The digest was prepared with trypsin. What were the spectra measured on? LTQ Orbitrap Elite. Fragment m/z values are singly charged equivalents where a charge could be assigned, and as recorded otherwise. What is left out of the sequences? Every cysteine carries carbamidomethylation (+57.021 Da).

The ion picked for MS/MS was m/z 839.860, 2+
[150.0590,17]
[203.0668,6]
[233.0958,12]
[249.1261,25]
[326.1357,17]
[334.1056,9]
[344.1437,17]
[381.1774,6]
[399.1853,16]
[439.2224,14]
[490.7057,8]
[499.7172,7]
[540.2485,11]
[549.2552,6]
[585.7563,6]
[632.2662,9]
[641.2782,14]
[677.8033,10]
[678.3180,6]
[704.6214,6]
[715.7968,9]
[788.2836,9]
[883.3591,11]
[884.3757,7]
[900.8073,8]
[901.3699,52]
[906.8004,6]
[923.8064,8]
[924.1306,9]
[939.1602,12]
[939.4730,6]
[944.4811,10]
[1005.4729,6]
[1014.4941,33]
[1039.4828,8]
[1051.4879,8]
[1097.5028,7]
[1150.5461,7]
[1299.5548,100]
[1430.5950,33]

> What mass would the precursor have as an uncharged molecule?
It comes to 1677.705 Da, via (m/z − 1.00728) × 2.

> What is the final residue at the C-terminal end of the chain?
Methionine (M).

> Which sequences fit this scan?
  EMTDSSHIPVSDMVM: 0.99

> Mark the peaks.
y1 = 150.06, internal DS = 203.07, a2 = 233.10, y2 = 249.13, internal SDM = 334.11, internal PVSD = 399.19, b9-18^2 = 490.71, b9^2 = 499.72, b10-18^2 = 540.25, b10^2 = 549.26, b12-18^2 = 641.28, b13^2 = 715.80, b7 = 788.28, b8-18 = 883.36, b8 = 901.37, b10 = 1097.50, b12 = 1299.55, b13 = 1430.60

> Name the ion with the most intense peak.
For m/z 1299.5548, the assignment is b12: the first 12 residues (EMTDSSHIPVSD), charge 1+.